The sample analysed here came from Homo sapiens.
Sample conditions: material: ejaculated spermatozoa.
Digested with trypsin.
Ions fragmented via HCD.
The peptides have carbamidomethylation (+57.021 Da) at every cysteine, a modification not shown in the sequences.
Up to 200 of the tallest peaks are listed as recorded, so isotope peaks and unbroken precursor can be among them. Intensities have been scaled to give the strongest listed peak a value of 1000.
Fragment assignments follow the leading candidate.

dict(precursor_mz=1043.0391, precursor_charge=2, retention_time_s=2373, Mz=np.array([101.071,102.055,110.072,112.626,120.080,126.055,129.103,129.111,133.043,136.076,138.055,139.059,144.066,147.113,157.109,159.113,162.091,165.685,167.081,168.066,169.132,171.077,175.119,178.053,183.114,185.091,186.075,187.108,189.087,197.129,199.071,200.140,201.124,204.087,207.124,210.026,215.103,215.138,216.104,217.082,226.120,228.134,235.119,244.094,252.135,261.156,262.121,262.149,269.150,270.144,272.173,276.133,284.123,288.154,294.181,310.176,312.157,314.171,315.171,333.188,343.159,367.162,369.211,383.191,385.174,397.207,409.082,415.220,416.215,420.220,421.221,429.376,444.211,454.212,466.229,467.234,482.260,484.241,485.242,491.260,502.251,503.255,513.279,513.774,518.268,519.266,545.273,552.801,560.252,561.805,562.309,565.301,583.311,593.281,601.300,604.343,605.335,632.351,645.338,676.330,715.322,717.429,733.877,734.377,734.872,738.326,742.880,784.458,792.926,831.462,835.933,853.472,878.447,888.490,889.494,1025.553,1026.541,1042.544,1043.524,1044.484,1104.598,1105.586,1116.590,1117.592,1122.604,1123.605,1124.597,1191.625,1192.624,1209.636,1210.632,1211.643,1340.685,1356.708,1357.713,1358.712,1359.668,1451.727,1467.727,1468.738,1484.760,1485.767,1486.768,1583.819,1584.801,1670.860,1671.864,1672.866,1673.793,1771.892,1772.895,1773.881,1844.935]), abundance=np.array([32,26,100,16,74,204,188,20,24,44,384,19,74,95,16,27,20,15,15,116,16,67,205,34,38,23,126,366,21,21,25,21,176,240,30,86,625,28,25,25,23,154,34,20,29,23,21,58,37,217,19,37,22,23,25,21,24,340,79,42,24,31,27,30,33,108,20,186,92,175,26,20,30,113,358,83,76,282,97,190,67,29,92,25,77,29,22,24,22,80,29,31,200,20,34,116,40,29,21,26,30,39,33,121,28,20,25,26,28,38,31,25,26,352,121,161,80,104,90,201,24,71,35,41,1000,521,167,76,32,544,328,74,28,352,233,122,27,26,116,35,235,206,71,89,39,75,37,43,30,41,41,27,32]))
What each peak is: 175.119 y1, 262.149 y2, 333.188 y3, 420.220 y4, 491.260 y5, 604.343 y6, 717.429 y7, 831.462 y8, 888.490 y9, 1025.553 y10, 513.279 y10^2, 1122.604 y11, 561.805 y11^2, 1209.636 y12, 1356.708 y13, 1484.760 y14, 742.880 y14^2, 1583.819 y15, 1670.860 y16, 835.933 y16^2, 1771.892 y17, 215.103 b2, 314.171 b3, 415.220 b4, 502.251 b5, 157.109 y1-H2O, 1104.598 y11-H2O, 1105.586 y11-NH3, 552.801 y11-H2O^2, 1191.625 y12-H2O, 1467.727 y14-NH3, 733.877 y14-H2O^2, 734.377 y14-NH3^2, 397.207 b4-H2O, 484.241 b5-H2O, 583.311 b6-H2O, 187.108 a2, 167.081 SP-H2O internal, 171.077 TS-H2O internal, 183.114 VT-H2O internal, 185.091 SP internal, 189.087 TS internal, 200.140 VQ-CO internal, 201.124 VT internal, 207.124 PH-CO internal, 228.134 VQ internal, 235.119 PH internal, 270.144 VTS-H2O internal, 276.133 QF internal, 288.154 VTS internal, 416.215 TSVQ internal, 519.266 PHGNL internal, 632.351 PHGNLL internal, 101.071 Imm-Q, 110.072 Imm-H, 120.080 Imm-F, 216.104 b2 iso1, 315.171 b3 iso1, 421.221 y4 iso1, 485.242 b5-H2O iso1, 503.255 b5 iso1, 562.309 y11^2 iso1, 889.494 y9 iso1, 1123.605 y11 iso1, 1192.624 y12-H2O iso1, 1210.632 y12 iso1, 1211.643 y12 iso2, 1357.713 y13 iso1, 1358.712 y13 iso2, 1468.738 y14-NH3 iso1, 1485.767 y14 iso1, 1486.768 y14 iso2, 1671.864 y16 iso1, 1672.866 y16 iso2, 1772.895 y17 iso1
Match: DVVTSVQFSPHGNLLASASR
Reliability: 99%
Other candidates: nothing close
PTMs: none; Calculated mass: 2084.0651 Da; Share of listed intensity explained: 69%; Protein match: POC1 centriolar protein homolog B (POC1B, Q8TC44); Position in protein: 61-80; Species: Homo sapiens; Measured neutral mass: 2084.064 Da